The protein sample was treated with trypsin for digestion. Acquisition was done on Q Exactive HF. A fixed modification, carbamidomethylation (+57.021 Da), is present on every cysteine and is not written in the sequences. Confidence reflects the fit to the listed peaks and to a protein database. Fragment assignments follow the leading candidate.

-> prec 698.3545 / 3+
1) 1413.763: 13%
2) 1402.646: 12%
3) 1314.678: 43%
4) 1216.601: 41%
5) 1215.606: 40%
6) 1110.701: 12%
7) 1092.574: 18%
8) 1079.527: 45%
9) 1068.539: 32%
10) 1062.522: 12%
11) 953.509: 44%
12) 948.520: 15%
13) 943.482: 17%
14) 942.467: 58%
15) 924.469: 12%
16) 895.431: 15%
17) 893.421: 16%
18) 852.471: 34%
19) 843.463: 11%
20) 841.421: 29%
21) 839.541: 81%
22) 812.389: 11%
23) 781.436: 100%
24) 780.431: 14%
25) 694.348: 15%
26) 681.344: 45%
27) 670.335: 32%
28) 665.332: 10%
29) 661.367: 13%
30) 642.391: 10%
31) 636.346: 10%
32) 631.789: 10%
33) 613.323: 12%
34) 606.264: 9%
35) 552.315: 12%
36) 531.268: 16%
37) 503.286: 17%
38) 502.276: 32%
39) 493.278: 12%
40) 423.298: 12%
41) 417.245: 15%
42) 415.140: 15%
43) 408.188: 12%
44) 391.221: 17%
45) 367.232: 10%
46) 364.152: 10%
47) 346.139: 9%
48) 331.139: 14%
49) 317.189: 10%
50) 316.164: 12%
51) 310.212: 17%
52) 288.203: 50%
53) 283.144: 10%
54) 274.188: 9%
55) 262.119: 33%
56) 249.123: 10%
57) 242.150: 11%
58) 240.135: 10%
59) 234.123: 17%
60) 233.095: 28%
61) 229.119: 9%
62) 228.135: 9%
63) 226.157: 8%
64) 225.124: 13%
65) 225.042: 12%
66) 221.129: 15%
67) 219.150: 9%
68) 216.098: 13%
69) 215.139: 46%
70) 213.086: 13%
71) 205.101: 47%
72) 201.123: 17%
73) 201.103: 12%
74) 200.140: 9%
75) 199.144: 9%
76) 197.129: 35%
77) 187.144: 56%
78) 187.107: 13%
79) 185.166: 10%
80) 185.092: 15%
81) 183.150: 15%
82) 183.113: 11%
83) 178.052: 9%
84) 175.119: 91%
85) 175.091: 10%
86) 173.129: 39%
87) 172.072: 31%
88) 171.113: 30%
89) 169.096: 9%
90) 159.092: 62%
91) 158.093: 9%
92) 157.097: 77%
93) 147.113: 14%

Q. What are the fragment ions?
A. 158.093 is y1-NH3; 175.119 is y1; 205.101 is a2; 233.095 is b2; 288.203 is y2; 346.139 is internal FDT-H2O; 364.152 is internal FDT; 391.221 is y7^2; 781.436 is y7; 852.471 is y8; 953.509 is y9; 1068.539 is y10; 1215.606 is y11; 1216.601 is y11 isotope; 1314.678 is y12; 1413.763 is y13

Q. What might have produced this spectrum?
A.
- TMNFSVVVFDTAPTGHTLR (99%)

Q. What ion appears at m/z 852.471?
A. m/z 852.471 represents y8, namely the last 8 residues (APTGHTLR), charge 1+.

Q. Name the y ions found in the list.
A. y1, y2, y7, y8, y9, y10, y11, y12 and y13.

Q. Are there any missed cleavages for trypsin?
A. None.